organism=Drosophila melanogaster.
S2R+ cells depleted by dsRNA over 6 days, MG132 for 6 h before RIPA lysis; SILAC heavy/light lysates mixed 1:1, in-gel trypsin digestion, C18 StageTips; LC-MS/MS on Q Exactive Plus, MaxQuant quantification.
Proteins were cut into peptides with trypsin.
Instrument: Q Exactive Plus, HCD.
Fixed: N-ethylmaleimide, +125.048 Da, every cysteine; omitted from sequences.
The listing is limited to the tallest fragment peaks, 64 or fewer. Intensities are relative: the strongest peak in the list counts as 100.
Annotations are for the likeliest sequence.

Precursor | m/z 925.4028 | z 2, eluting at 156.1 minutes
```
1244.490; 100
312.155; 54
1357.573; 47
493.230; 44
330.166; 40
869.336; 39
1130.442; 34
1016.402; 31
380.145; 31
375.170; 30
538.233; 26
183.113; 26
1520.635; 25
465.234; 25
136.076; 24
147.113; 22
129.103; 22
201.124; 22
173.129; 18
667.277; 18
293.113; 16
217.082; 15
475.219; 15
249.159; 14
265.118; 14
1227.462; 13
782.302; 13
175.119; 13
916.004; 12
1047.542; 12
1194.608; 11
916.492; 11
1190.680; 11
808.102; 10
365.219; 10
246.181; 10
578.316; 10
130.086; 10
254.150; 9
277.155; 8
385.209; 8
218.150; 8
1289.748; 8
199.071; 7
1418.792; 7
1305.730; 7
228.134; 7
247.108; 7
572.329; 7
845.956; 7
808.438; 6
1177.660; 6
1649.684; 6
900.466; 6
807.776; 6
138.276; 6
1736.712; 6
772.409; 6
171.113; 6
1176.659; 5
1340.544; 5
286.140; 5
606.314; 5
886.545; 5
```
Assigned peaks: y1 = 147.113, y2 = 375.170, y3 = 538.233, y4 = 667.277, y5 = 782.302, y6 = 869.336, y7 = 1016.402, y8 = 1130.442, y9 = 1244.490, y10 = 1357.573, y11 = 1520.635, y12 = 1649.684, y13 = 1736.712, b2 = 201.124, b3 = 330.166, b4 = 493.230, b5 = 606.314, y1-18 = 129.103, y1-17 = 130.086, y9-17 = 1227.462, y10-17 = 1340.544, b2-18 = 183.113, b3-18 = 312.155, b4-18 = 475.219, a2 = 173.129, a4 = 465.234, a5 = 578.316, int. SE-18 = 199.071, int. SE = 217.082, int. IN = 228.134, int. YI-28 = 249.159, int. EY-28 = 265.118, int. YI = 277.155, int. EY = 293.113, int. SEY = 380.145, imm. Y = 136.076
Proposed peptide: LSEYINNFSDEYCK
Match probability: 0.99
Molecular formula: C82H116N18O29S
Calculated mass: 1848.7876 Da
Mass error: +1.8 ppm
Explained intensity: 79%
Measured neutral mass: 1848.791 Da
Order taken from the database: none